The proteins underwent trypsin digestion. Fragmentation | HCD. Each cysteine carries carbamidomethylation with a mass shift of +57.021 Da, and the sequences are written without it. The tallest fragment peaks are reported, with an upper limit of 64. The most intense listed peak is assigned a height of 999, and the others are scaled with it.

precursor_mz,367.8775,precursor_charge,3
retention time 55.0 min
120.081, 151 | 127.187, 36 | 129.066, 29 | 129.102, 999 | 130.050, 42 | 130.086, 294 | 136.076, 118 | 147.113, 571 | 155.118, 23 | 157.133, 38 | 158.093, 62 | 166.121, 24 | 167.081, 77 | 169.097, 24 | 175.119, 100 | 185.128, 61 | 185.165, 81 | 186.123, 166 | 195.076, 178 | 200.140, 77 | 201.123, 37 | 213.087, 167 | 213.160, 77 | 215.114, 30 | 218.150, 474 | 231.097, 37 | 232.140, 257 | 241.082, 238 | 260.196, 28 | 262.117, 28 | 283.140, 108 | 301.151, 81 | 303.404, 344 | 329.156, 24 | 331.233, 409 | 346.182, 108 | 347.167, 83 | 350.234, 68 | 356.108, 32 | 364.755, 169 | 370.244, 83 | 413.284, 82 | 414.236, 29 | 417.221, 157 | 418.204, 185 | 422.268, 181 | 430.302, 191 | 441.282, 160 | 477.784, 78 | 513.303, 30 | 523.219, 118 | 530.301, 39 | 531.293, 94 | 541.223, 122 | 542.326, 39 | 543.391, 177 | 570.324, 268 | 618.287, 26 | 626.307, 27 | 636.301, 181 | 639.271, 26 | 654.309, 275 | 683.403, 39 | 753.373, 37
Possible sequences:
  EEDGKLVLAK (99%)
Modifications: none
Theoretical neutral mass: 1100.6077 Da
Mass error: +2.7 ppm
Explained intensity: 53%
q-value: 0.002
Measured neutral mass: 1100.611 Da
Order taken from the database: G4-K5
Fragment matches:
y1+ 147.113
y2+ 218.150
y3+ 331.233
y3++ 166.121
y4+ 430.302
y5+ 543.391
y7++ 364.755
y8++ 422.268
y1-H2O+ 129.102
y1-NH3+ 130.086
y2-H2O+ 200.140
y2-NH3+ 201.123
y9-H2O++ 477.784
b2-H2O+ 241.082
b3-H2O+ 356.108
b5-H2O+ 541.223
b6-H2O+ 654.309
b7-H2O+ 753.373
a2+ 231.097
internal-DGK 301.151
internal-DGKL 414.236